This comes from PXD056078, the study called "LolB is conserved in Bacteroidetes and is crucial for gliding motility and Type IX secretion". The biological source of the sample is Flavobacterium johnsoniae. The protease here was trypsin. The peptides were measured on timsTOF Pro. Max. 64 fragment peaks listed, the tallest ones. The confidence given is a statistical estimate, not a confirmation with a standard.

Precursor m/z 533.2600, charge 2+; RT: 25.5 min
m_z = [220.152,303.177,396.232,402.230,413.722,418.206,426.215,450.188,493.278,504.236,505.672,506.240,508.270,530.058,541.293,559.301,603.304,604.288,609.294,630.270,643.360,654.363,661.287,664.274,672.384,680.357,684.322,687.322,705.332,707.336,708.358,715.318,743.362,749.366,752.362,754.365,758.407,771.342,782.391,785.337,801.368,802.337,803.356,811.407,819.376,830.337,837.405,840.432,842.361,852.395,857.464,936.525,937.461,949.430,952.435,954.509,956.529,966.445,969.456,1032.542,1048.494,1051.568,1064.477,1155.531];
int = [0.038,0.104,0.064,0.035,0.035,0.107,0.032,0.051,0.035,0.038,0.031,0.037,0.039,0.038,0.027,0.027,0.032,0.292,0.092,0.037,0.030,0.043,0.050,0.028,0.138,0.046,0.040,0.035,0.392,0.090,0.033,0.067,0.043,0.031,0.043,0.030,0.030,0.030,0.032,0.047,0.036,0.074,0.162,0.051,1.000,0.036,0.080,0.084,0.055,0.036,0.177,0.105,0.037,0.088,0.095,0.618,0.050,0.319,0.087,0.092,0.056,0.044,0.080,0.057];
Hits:
* VFNTWDQR	0.99
Molecular formula: C48H68N14O14
Monoisotopic mass: 1064.5039 Da
Share of listed intensity explained: 38%
Protein match: Starch-binding associating with outer membrane (SAMN05444388_11271, A0A1M5TWK2)
Position in protein: 309-316
Residues the ladder does not order: Q7-R8
Annotation: y6 = 819.376, y5 = 705.332, y7 = 966.445, y4 = 604.288, y3 = 418.206, y2 = 303.177, y6-H2O = 801.368, y5-H2O = 687.322